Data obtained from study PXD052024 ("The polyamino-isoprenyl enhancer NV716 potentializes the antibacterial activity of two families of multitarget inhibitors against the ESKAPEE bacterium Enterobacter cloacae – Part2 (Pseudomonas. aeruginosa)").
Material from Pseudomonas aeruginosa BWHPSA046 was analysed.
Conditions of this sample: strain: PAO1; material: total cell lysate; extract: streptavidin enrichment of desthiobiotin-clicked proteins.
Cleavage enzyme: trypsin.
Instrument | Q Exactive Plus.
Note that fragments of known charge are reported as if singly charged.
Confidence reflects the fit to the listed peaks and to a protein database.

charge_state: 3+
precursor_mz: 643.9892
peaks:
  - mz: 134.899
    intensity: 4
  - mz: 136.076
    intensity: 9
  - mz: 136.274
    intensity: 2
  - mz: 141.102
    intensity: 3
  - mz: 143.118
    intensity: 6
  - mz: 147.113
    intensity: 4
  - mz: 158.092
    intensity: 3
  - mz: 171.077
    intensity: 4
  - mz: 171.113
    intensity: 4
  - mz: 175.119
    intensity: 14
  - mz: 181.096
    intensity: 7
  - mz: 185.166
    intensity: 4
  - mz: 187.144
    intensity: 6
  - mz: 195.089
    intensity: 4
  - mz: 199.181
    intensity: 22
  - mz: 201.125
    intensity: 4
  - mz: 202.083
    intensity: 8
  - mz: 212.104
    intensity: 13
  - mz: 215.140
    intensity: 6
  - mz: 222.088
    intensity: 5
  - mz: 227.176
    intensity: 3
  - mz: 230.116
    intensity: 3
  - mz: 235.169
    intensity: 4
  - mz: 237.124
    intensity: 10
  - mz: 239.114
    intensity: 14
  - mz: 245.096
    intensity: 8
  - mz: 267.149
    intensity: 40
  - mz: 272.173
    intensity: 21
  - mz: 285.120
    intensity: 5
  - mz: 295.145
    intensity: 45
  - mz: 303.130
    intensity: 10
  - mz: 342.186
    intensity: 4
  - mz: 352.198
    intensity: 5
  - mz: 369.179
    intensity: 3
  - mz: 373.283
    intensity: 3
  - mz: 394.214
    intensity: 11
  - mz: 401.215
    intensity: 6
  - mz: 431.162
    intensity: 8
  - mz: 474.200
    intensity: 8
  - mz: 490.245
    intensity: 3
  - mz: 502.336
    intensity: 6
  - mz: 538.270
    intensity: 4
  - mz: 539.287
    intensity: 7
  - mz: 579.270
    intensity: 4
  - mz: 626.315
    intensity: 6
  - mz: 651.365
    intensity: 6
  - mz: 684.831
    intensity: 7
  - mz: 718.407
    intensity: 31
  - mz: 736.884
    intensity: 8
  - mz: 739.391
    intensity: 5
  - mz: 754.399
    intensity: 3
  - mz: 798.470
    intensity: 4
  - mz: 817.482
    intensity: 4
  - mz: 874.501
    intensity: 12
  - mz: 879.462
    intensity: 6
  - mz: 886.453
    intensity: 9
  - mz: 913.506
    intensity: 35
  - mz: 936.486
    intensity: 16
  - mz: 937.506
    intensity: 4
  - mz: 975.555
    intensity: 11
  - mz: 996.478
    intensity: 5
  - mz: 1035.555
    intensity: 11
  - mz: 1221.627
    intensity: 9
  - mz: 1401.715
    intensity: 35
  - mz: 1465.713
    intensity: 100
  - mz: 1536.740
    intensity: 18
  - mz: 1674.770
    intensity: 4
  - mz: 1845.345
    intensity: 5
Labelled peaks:
175.119,y1 +R
272.173,y2 +P
401.215,y3 +E
538.270,y4 +H
651.365,y5 +L
879.462,y7 +EV
936.486,y8 +G
1035.555,y9 +V
1221.627,y11 +GE
684.831,y12^2 +M[+15.9949]
1465.713,y13 +P
1536.740,y14 +A
295.145,b2 +FF
394.214,b3 +V
158.092,y1-17
1401.715,y13-64
267.149,a2
143.118,int. VA-28
171.113,int. VA
245.096,int. PM[+15.9949]
431.162,int. PM[+15.9949]GE
Rank 1: FFVAPM[+15.9949]GEVGEVLHEPR
Probability: 99%
Elemental formula: C88H132N22O25S | Calculated monoisotopic mass: 1928.9455 Da | Error: +0.2 ppm | Matched intensity: 53% | Species: Pseudomonas aeruginosa | Measured neutral mass: 1928.946 Da